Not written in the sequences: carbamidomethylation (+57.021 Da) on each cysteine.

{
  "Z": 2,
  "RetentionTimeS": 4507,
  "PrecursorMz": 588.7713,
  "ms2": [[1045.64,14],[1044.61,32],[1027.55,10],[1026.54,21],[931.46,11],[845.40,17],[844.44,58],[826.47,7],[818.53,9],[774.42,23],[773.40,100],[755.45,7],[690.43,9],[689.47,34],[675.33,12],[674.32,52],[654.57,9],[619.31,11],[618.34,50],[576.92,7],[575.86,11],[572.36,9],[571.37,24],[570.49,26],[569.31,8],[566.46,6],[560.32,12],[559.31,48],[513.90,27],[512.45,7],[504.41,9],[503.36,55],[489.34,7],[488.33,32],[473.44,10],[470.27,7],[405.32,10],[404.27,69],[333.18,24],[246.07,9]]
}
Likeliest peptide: ATDAEADVASLN
Probability correct: 99%
Modifications: none
Formula: C47H77N13O22
Theoretical neutral mass: 1175.5306 Da
Error: -2.2 ppm
Intensity explained: 84%
Cleavages seen: 8 of 11
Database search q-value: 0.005
Neutral mass: 1175.528 Da
Termini: one end was not made by the enzyme
Explained peaks: y2 at 246.07, y3 at 333.18, y4 at 404.27, y4 M+1 at 405.32, b5-H2O at 470.27, b5 at 488.33, b5 M+1 at 489.34, y5 at 503.36, y5 M+1 at 504.41, b6 at 559.31, b6 M+1 at 560.32, y6 at 618.34, y6 M+1 at 619.31, b7 at 674.32, b7 M+1 at 675.33, y7 at 689.47, y7 M+1 at 690.43, b8-H2O at 755.45, b8 at 773.40, b8 M+1 at 774.42, y8 at 818.53, b9-H2O at 826.47, b9 at 844.44, b9 M+1 at 845.40, b10 at 931.46, b11-H2O at 1026.54, b11-H2O M+1 at 1027.55, b11 at 1044.61, b11 M+1 at 1045.64

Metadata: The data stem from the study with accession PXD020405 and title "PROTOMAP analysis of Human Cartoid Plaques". This sample is of Homo sapiens origin. Recorded for this sample: material: carotid atherosclerotic plaque tissue; clinical group: carotid atherosclerosis; method: SDS-PAGE in-gel tryptic digest, label-free LC-MS/MS; fraction: gel band 14. For digestion, trypsin was used. Fragment ions were generated by CID. Expect fragment mass errors of up to 0.5 m/z.